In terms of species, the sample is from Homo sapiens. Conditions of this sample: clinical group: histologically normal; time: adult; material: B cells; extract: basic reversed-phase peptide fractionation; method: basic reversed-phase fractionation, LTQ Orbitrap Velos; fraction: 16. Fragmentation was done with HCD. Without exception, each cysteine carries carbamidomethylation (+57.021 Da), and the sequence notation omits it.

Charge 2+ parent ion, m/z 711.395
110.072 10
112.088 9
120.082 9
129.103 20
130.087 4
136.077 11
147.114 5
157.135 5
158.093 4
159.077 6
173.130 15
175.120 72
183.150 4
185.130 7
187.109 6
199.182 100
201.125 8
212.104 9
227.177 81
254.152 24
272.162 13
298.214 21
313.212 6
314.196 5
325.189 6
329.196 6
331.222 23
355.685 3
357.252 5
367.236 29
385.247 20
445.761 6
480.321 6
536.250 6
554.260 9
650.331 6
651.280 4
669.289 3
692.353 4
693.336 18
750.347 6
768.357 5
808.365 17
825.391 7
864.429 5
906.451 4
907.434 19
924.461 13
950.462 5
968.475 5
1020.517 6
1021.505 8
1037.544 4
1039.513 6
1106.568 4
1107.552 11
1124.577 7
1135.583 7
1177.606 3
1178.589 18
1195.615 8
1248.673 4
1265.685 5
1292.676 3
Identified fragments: y(1) at 175.12; y(2) at 331.22; y(6) at 825.39; y(7) at 924.46; y(8) at 1037.54; y(9) at 1124.58; y(10) at 1195.62; b(2) at 227.18; b(3) at 298.21; b(4) at 385.25; y(1)-NH3 at 158.09; y(2)-H2O at 313.21; y(2)-NH3 at 314.20; y(5)-H2O at 692.35; y(5)-NH3 at 693.34; y(6)-NH3 at 808.37; y(7)-H2O at 906.45; y(7)-NH3 at 907.43; y(8)-NH3 at 1020.52; y(9)-H2O at 1106.57; y(9)-NH3 at 1107.55; y(10)-H2O at 1177.61; y(10)-NH3 at 1178.59; b(4)-H2O at 367.24; b(5)-H2O at 480.32; a(2) at 199.18; a(4) at 357.25; internal LA-CO at 157.14; internal AS at 159.08; internal SI-CO at 173.13; internal LA at 185.13; internal SI at 201.13; internal LAS-H2O at 254.15; internal LAS at 272.16; internal SYER at 536.25; imm(R-NH3) at 112.09; imm(Y) at 136.08
Proposed sequence: ILASIVDSYERR
P(correct): 99%
Modifications: none | Formula: C62H104N18O20 | Bond coverage: 7 of 11 | Organism: Homo sapiens | Order taken from the database: D7-E10